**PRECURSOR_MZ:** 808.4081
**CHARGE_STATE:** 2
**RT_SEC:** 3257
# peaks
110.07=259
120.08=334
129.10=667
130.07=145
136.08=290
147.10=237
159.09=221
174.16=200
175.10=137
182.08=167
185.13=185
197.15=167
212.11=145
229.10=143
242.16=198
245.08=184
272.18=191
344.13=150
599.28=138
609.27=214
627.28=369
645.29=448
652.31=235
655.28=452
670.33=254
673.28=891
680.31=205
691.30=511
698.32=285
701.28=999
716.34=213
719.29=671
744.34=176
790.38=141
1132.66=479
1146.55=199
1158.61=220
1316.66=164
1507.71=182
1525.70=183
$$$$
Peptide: WLAVNNGIDVDFPR - outside chance, 25%
Observed mass: 1614.802 Da
Peak identities: 120.08 Imm-F, 159.09 Imm-W, 272.18 y2, 1146.55 y10, 1316.66 y12

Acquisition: Proteolysis: trypsin.